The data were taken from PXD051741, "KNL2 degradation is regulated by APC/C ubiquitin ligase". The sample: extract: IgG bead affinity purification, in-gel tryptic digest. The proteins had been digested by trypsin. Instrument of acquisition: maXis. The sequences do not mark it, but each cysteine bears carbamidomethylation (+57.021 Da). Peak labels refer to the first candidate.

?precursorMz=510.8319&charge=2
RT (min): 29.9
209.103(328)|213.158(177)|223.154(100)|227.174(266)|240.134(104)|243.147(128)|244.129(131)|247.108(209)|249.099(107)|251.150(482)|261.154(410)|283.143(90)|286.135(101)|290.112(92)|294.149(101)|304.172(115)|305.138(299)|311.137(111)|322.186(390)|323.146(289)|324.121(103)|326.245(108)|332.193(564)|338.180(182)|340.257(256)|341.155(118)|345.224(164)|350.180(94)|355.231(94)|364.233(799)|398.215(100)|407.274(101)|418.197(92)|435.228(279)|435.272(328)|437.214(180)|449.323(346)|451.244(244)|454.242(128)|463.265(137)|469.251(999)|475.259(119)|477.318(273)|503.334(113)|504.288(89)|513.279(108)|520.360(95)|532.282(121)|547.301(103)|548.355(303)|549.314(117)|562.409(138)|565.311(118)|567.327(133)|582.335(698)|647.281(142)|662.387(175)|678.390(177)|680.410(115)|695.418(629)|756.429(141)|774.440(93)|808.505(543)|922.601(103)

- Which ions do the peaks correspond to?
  {"y2 +NK": 261.154, "y3 +A": 332.193, "y4 +H": 469.251, "y5 +L": 582.335, "y6 +L": 695.418, "y7 +L": 808.505, "b2 +VL": 213.158, "b3 +L": 326.245, "y2-H2O": 243.147, "y2-NH3": 244.129, "y4-H2O": 451.244, "y5-NH3": 565.311, "y6-NH3": 678.390, "int(LHA)": 322.186, "int(HAN)": 323.146, "int(LLL)": 340.257, "int(LLH)": 364.233, "int(LLHA)": 435.272, "int(LLLH)": 477.318}

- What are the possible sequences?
  VLLLLHANK
How sure: 99%

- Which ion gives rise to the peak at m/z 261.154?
  The peak at m/z 261.154 comes from y2, that is, the last 2 residues (NK), charge 1+.

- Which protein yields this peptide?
  Signal recognition particle subunit SRP72 (At1g67680, Q9FXD4), residues 336 to 344 (other genes whose proteins hold it: 8).

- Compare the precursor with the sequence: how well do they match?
  Theoretical m/z 510.8319; mass error +0.1 ppm.

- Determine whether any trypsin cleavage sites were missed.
  No missed sites.